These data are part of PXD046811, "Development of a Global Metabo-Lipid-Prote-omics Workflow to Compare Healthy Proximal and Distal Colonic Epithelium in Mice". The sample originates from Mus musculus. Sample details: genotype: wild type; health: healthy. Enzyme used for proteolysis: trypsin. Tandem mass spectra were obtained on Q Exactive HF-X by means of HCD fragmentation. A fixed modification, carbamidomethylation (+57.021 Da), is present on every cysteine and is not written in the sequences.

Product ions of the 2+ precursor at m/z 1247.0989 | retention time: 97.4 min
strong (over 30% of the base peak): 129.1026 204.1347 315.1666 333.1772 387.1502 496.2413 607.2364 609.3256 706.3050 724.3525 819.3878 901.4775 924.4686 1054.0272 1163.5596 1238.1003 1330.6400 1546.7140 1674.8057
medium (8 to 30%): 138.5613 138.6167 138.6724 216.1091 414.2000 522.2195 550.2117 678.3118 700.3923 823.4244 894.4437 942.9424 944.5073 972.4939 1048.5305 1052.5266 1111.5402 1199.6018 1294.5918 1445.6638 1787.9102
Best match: AAEDYGVIKTDMFQTVDLYEGK
Confidence: high
PTMs: none
Elemental formula: C111H169N25O38S
Calculated monoisotopic mass: 2492.1781 Da
Precursor error: +2.1 ppm
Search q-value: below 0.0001
From protein: Transgelin (Tagln, P37804)
Protein positions: 100-121
Organism: Mus musculus
Precursor neutral mass: 2492.183 Da
Peak identities: 129.1026: y1-18 | 204.1347: y2 | 315.1666: y3-18 | 333.1772: y3 | 387.1502: b4 | 496.2413: y4 | 522.2195: a5 | 550.2117: b5 | 607.2364: b6 | 609.3256: y5 | 678.3118: a7 | 706.3050: b7 | 724.3525: y6 | 819.3878: b8 | 823.4244: y7 | 894.4437: y15^2 | 924.4686: y8 | 942.9424: b17^2 | 972.4939: y17^2 | 1048.5305: b10 | 1052.5266: y9 | 1054.0272: y18^2 | 1111.5402: y19^2 | 1163.5596: b11 | 1199.6018: y10 | 1238.1003: parent-18^2 | 1294.5918: b12 | 1330.6400: y11 | 1445.6638: y12 | 1546.7140: y13 | 1674.8057: y14